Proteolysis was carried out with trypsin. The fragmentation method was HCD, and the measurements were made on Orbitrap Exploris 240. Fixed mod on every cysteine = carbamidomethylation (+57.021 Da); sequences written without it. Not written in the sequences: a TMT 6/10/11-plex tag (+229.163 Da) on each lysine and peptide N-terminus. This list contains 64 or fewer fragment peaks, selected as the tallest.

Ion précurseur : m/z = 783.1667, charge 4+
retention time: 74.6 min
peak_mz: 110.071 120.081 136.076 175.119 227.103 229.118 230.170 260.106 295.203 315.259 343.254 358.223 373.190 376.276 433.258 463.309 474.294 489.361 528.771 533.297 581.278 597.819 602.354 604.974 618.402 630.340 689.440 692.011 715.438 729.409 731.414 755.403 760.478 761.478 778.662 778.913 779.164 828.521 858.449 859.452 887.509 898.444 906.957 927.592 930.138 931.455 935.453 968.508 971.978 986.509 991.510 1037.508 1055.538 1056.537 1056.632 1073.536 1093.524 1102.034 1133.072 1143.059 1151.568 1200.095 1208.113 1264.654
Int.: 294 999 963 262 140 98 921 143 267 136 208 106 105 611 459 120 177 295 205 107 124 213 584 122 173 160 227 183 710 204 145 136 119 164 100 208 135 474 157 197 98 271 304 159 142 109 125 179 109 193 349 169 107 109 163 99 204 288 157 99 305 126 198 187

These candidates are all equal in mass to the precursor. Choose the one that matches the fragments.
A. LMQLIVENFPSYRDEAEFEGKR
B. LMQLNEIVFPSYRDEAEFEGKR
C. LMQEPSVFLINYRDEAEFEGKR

Answer: A
A count of matched b and y ions gives 22 for A, 15 for B and 11 for C.

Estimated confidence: near certain, 99%
Labelled peaks: 120.081 imm(F), 136.076 imm(Y), 175.119 y1, 229.118 VE internal, 230.170 whole tag, 260.106 MQ internal, 295.203 y3²⁺, 315.259 a1, 343.254 b1, 373.190 MQL internal, 433.258 y5²⁺, 474.294 b2, 533.297 y7²⁺, 597.819 y8²⁺, 602.354 b3, 604.974 y13³⁺, 692.011 y15³⁺, 715.438 b4, 778.662 p-H2O⁴⁺, 778.913 p-NH3⁴⁺, 779.164 p-NH3⁴⁺ 13C, 828.521 b5, 898.444 y13-NH3²⁺, 906.957 y13²⁺, 927.592 b6, 968.508 b14²⁺, 971.978 y14-NH3²⁺, 1037.508 y15²⁺, 1056.632 b7, 1093.524 y16-NH3²⁺, 1102.034 y16²⁺, 1133.072 b17²⁺, 1143.059 y17-NH3²⁺, 1151.568 y17²⁺, 1208.113 y18²⁺, 1264.654 y19²⁺
Probable second peptide in the scan: NATNVEQSFMTMAAEIK (3+), giving 376.276 y1, 489.361 y2, 618.402 y3, 630.340 b4, 689.440 y4, 729.409 b5, 760.478 y5, 858.449 b6, 986.509 b7, 1073.536 b8